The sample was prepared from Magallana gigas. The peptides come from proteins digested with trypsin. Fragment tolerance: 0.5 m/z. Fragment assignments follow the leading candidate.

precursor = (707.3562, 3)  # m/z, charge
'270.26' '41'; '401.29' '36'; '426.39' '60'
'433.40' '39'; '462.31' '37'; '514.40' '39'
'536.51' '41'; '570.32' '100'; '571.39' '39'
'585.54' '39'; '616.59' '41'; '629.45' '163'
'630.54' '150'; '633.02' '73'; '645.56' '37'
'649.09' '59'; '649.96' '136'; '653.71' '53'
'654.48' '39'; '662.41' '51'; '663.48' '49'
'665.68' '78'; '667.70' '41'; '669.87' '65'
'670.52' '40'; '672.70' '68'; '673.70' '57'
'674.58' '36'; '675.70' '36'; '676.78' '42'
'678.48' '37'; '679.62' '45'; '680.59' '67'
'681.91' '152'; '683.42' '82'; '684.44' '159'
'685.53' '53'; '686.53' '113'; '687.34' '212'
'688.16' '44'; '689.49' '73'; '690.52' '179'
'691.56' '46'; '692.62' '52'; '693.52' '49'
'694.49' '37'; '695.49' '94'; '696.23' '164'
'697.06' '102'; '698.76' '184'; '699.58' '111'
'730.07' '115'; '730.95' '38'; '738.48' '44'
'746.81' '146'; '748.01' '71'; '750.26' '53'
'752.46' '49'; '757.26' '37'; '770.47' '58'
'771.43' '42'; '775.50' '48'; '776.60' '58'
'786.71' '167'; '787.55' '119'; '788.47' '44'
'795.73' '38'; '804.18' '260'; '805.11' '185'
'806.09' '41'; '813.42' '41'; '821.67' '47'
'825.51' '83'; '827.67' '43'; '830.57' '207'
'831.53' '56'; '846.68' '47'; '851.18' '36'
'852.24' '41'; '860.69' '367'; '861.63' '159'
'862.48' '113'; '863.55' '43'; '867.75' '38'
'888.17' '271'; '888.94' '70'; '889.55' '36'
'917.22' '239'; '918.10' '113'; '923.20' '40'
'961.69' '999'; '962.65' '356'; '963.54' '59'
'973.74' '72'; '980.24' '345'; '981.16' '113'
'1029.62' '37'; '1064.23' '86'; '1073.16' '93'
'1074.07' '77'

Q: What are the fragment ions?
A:
b4 401.29
b5 514.40
b10 2+ 570.32
b6 629.45
y12 2+ 746.81
y13 2+ 804.18
y14 2+ 860.69
y15 2+ 917.22

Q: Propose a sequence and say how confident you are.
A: {"SSLLLDVKPWDDETDMKK": "98%"}

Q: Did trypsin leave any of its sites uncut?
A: 1, C-terminal to K17.